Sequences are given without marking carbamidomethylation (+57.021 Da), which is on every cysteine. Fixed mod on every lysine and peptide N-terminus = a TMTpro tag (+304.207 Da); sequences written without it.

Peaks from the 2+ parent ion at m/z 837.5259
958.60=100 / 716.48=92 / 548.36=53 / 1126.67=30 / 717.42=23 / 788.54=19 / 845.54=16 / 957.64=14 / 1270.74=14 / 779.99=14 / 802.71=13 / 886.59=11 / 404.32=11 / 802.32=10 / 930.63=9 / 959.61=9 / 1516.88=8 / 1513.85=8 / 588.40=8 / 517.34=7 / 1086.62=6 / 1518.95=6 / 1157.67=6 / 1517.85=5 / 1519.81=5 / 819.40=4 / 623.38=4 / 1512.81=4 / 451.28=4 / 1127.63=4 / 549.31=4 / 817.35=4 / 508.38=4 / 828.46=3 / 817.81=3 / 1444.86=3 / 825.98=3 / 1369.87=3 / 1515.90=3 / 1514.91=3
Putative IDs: {"VLAEAGLPAPK": "99%"}
PTMs: only the fixed ones
Chemical formula: C65[13C]14H134N14[15N]4O20
Theoretical neutral mass: 1673.0373 Da
Mass error: -0.0 ppm
Cleavages seen: 9 of 10
Source protein: Carbamoyl phosphate synthase large chain (carB, A0A291Q485)
Position in protein: 684-694
Stretches of unproven order: P8-A9
Peak identities:
958.60=100 "b7" / 716.48=92 "y4" / 548.36=53 "y2" / 1126.67=30 "b9" / 717.42=23 "b4" / 788.54=19 "b5" / 845.54=16 "b6" / 957.64=14 "y7" / 1270.74=14 "y10" / 779.99=14 "unknown" / 802.71=13 "unknown" / 886.59=11 "y6" / 404.32=11 "b1" / 802.32=10 "unknown" / 930.63=9 "a7" / 959.61=9 "b7 13C" / 1516.88=8 "unknown" / 1513.85=8 "unknown" / 588.40=8 "b3" / 517.34=7 "b2" / 1086.62=6 "y8" / 1518.95=6 "unknown" / 1157.67=6 "y9" / 1517.85=5 "unknown" / 1519.81=5 "unknown" / 819.40=4 "unknown" / 623.38=4 "unknown" / 1512.81=4 "unknown" / 451.28=4 "y1" / 1127.63=4 "b9 13C" / 549.31=4 "y2 13C" / 817.35=4 "unknown" / 508.38=4 "unknown" / 828.46=3 "unknown" / 817.81=3 "unknown" / 1444.86=3 "unknown" / 825.98=3 "unknown" / 1369.87=3 "unknown" / 1515.90=3 "unknown" / 1514.91=3 "unknown"

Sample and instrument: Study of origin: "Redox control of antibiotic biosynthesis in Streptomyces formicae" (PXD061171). Sample from Streptomyces formicae. The sample: material: whole-cell biomass; medium: SFM agar; time: 5 days growth. Peptides were produced with trypsin as the protease. Tandem mass spectra were obtained on Orbitrap Eclipse by means of CID fragmentation. The fragment scans are low resolution (about ±0.5 m/z).